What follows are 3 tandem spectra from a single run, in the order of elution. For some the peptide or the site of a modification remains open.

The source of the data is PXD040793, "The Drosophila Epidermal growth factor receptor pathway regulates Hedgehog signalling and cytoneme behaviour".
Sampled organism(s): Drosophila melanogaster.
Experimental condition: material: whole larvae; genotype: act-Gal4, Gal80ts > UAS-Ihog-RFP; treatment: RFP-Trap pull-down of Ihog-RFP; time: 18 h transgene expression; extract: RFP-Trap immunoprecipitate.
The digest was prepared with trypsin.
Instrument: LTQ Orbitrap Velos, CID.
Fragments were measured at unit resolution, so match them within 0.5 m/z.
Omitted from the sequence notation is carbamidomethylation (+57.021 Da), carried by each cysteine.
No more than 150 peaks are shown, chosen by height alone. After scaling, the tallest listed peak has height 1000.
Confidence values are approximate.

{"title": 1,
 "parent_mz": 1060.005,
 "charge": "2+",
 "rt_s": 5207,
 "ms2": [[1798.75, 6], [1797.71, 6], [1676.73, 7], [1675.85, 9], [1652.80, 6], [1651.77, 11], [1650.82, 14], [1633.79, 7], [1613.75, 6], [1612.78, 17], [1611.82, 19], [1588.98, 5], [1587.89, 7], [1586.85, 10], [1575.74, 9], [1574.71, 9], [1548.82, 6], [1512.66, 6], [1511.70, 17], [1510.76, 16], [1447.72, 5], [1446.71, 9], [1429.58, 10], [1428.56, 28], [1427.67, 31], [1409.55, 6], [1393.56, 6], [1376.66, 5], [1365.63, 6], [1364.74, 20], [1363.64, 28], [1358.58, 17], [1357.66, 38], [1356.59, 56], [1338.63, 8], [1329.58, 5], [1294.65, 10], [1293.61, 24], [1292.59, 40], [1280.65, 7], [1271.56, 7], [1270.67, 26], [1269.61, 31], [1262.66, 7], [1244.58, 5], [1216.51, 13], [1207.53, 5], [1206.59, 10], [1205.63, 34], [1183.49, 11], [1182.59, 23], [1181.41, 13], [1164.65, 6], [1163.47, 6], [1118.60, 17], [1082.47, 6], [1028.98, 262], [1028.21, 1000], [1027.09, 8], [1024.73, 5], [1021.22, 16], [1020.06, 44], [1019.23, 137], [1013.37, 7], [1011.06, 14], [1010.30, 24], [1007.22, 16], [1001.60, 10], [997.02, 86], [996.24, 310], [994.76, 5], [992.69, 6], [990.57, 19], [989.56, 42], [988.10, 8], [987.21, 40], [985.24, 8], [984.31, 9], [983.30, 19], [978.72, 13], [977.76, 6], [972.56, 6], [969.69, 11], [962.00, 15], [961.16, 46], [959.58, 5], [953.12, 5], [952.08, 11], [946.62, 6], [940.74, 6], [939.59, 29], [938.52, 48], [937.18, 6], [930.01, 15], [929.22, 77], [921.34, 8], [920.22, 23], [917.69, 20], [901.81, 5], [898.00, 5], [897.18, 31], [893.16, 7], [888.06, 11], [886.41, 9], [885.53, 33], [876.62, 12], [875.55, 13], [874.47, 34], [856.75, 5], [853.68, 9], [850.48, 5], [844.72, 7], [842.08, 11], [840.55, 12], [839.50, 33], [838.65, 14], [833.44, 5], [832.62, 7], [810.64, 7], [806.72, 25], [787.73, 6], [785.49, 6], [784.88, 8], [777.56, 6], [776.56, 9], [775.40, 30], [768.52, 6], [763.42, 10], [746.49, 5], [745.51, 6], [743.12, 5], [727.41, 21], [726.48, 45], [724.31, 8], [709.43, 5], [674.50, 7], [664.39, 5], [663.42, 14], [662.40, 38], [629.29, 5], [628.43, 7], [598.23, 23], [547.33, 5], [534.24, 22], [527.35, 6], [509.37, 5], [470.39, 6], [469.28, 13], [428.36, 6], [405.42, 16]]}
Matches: no confident match
Measured neutral mass: 2117.995 Da

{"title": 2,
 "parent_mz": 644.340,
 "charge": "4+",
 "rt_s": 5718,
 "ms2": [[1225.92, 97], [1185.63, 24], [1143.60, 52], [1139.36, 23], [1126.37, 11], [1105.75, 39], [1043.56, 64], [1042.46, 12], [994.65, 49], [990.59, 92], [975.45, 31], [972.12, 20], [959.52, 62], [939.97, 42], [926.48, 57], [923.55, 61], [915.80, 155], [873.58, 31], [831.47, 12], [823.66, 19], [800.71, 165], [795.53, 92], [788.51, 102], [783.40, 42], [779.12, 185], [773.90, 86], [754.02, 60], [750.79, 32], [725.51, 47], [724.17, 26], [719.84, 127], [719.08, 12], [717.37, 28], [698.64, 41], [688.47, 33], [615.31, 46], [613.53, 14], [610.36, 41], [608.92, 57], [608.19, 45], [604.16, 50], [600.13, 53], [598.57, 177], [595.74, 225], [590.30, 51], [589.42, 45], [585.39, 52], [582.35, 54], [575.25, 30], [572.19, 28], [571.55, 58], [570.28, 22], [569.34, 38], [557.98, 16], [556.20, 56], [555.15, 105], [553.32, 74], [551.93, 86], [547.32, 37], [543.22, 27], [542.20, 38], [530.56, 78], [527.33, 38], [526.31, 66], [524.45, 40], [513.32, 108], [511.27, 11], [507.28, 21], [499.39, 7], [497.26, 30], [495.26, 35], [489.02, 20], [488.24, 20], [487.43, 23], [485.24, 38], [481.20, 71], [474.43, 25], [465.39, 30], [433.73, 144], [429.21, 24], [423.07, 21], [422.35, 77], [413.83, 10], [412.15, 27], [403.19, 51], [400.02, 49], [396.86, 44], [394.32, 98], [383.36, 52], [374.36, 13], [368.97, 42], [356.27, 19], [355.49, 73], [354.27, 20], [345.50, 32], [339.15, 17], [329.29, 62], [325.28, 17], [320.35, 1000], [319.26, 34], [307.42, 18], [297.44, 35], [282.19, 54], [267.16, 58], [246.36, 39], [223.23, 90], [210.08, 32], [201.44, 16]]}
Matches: not identified
Measured neutral mass: 2573.331 Da

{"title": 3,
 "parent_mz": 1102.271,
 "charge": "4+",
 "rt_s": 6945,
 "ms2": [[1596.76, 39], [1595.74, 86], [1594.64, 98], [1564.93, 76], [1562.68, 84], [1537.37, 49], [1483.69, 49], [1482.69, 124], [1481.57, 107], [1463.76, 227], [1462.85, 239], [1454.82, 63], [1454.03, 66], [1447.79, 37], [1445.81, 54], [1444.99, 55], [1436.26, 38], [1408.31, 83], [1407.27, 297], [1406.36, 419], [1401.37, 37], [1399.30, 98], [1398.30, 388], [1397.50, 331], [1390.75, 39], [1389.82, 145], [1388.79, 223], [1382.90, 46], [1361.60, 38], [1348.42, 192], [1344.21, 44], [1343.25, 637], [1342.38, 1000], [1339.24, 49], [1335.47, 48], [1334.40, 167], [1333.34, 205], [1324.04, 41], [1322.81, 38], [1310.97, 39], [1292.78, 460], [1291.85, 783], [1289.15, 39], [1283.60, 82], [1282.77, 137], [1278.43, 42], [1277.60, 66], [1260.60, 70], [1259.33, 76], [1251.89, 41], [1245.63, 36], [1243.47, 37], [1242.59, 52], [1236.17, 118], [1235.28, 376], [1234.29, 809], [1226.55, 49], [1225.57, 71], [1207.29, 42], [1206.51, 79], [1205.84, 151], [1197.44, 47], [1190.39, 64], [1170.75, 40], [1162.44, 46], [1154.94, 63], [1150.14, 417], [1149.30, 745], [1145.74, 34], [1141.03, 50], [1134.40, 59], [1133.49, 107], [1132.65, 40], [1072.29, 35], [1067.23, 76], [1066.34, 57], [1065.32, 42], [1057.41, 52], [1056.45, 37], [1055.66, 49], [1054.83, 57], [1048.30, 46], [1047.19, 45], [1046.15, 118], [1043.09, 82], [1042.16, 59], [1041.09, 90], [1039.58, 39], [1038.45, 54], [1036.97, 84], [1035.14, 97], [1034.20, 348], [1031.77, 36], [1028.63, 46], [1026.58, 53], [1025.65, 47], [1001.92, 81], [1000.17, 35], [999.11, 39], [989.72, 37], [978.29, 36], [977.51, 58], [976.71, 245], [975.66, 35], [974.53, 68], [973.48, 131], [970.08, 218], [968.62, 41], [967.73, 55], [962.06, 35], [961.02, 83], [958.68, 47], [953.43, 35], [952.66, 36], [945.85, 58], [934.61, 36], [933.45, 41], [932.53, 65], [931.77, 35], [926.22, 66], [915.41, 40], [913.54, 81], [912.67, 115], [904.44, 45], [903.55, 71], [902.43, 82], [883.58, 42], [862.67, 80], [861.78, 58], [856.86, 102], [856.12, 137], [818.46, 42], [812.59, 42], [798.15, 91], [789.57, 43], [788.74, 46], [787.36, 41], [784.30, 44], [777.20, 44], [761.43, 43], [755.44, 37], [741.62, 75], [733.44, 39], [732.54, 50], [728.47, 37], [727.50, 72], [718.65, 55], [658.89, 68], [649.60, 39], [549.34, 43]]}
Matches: no peptide assigned
Measured neutral mass: 4405.055 Da